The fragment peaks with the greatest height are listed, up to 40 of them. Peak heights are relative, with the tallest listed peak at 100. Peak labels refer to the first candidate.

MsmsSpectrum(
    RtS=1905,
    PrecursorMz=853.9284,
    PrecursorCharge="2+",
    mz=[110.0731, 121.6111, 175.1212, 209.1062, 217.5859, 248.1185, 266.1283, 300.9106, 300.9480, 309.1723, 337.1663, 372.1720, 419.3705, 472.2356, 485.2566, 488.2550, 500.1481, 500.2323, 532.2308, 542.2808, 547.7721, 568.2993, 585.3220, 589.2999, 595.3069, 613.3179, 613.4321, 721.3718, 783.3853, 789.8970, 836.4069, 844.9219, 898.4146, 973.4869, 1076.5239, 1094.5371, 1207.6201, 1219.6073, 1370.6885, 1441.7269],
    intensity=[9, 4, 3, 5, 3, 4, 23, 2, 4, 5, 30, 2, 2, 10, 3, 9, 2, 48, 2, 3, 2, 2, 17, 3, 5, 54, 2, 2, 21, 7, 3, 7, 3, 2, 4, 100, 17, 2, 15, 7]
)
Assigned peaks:
110.0731 → imm H
175.1212 → y1
209.1062 → int(HA)
248.1185 → b3-H2O
266.1283 → b3
309.1723 → a4
337.1663 → b4
372.1720 → int(HAY)
472.2356 → a5
485.2566 → int(HAYI)
488.2550 → y4
500.2323 → b5
547.7721 → y10^2
585.3220 → a6
589.2999 → y5
595.3069 → b6-H2O
613.3179 → b6
721.3718 → y13^2
783.3853 → y7
789.8970 → y14^2
844.9219 → precursor-H2O^2
898.4146 → y8
1076.5239 → y10-H2O
1094.5371 → y10
1207.6201 → y11
1219.6073 → b12
1370.6885 → y12
1441.7269 → y13
Leading candidate: AGHAYIPVDGHTPSER, 0.99
Error: +14.6 ppm
Intensity explained: 93%
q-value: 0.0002
Species: Carnobacterium divergens
Neutral mass: 1705.842 Da
Order taken from the database: A1-G2, P7-V8, G10-H11, P13-E15

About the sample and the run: Digestion was done with trypsin. Tandem mass spectra were obtained on Q Exactive HF-X by means of HCD fragmentation.